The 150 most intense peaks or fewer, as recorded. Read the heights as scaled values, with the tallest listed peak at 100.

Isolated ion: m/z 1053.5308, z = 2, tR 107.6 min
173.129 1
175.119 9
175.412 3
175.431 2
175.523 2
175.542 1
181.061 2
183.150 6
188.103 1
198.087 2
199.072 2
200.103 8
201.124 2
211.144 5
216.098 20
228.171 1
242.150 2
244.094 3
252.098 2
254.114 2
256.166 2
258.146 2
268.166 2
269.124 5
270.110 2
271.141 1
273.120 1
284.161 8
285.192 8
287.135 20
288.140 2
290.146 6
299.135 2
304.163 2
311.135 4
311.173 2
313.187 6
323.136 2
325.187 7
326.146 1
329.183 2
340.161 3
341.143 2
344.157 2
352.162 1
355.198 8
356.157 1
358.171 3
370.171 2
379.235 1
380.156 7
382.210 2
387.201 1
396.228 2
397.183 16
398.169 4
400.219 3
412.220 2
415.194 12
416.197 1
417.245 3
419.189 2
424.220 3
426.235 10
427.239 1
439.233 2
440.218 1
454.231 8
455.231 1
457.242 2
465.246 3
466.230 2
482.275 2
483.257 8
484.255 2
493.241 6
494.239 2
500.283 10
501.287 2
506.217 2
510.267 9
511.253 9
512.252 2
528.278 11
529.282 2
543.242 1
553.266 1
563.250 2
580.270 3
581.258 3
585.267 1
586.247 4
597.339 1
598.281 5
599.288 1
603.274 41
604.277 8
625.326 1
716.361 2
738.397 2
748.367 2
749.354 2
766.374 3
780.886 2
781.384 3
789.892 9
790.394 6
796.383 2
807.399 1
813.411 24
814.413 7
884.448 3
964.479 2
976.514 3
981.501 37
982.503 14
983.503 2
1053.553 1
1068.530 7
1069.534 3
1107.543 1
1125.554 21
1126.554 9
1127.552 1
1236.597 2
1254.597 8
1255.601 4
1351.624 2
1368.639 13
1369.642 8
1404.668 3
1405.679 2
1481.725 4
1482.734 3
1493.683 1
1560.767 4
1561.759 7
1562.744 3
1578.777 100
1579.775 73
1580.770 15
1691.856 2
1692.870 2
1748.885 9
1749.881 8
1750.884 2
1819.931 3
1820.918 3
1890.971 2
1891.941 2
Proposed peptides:
1. SQAAGLPLNEGSPAPLPSEDR, 99%
PTMs: none
Bonds covered: 19 of 20
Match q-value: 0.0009
Organism: Caenorhabditis elegans
Neutral mass: 2105.047 Da
Specificity: one end was not made by the enzyme
Fragment annotation: y1 = 175.119; internal-LP-28 = 183.150; a2 = 188.103; b2-18 = 198.087; b2-17 = 199.072; internal-QA = 200.103; internal-LP = 211.144; b2 = 216.098; internal-AGL = 242.150; internal-NE = 244.094; internal-GLP = 268.166; b3-18 = 269.124; b3-17 = 270.110; internal-QAA = 271.141; y2-17 = 273.120; b3 = 287.135; b3 13C = 288.140; y2 = 290.146; internal-AAGL = 313.187; internal-PLN = 325.187; b4-18 = 340.161; b4-17 = 341.143; b4 = 358.171; internal-PAPL = 379.235; a5 = 387.201; b5-18 = 397.183; b5-17 = 398.169; b5 = 415.194; b5 13C = 416.197; y3 = 419.189; internal-PLNE = 454.231; internal-PLNE 13C = 455.231; a6 = 500.283; a6 13C = 501.287; y4 = 506.217; b6-18 = 510.267; b6-17 = 511.253; b6-17 13C = 512.252; b6 = 528.278; b6 13C = 529.282; y5-18 = 585.267; y5-17 = 586.247; a7 = 597.339; internal-PLNEGS = 598.281; internal-PLNEGS 13C = 599.288; y5 = 603.274; y5 13C = 604.277; b7 = 625.326; y6 = 716.361; y15-18^2 = 780.886; y15-17^2 = 781.384; y15^2 = 789.892; y15^2 13C = 790.394; y7-17 = 796.383; y7 = 813.411; y7 13C = 814.413; y8 = 884.448; b10-17 = 964.479; b10 = 981.501; b10 13C = 982.503; b10 13C2 = 983.503; y10 = 1068.530; y10 13C = 1069.534; b12-18 = 1107.543; b12 = 1125.554; b12 13C = 1126.554; b12 13C2 = 1127.552; y12-18 = 1236.597; y12 = 1254.597; y12 13C = 1255.601; y13-17 = 1351.624; y13 = 1368.639; y13 13C = 1369.642; y14 = 1481.725; y14 13C = 1482.734; y15-18 = 1560.767; y15-17 = 1561.759; y15 = 1578.777; y15 13C = 1579.775; y15 13C2 = 1580.770; y16 = 1691.856; y16 13C = 1692.870; y17 = 1748.885; y17 13C = 1749.881; y17 13C2 = 1750.884; y18 = 1819.931; y19 = 1890.971

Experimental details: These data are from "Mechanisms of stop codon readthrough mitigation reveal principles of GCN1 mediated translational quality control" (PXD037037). The study's record names Caenorhabditis elegans and Homo sapiens. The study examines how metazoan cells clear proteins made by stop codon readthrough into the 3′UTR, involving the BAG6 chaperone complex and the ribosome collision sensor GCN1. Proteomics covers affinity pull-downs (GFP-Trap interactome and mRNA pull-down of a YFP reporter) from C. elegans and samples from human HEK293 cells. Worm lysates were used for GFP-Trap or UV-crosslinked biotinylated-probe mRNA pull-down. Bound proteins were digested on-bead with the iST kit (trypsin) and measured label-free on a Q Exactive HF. The peptides come from proteins digested with trypsin. Mass spectrometer Q Exactive HF, fragmentation HCD.